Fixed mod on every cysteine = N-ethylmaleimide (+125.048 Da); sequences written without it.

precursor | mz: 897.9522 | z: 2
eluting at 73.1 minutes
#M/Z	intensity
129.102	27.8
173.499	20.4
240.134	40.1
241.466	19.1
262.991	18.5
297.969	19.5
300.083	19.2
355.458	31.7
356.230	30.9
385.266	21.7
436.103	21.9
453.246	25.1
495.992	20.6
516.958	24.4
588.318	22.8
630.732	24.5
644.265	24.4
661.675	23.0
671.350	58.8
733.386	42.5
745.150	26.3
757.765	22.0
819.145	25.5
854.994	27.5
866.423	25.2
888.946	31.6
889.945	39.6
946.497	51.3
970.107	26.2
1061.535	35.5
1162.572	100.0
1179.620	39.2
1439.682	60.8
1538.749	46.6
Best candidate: KQVNYTDGGVVAADTTR [good, 90%]
PTMs: none; Chemical formula: C75H123N23O28; Backbone bonds with an ion: 5 of 16; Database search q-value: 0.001; Residues whose order the peaks leave open: K1-Q2, N4-Y5, T6-D7, G8-V10, V11-R17
Peak annotations: 1162.572 is y12, 1439.682 is y14, 946.497 is y10, 1538.749 is y15, 733.386 is y7, 240.134 is b2-NH3, 888.946 is parent-H2O²⁺, 356.230 is b3, 453.246 is b4-NH3

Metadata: Sample from Drosophila melanogaster. The sample: strain: S2R+; material: cells; genotype: control knockdown (lacZ dsRNA). Protease: trypsin. MS2 spectra: HCD, acquired on Q Exactive Plus.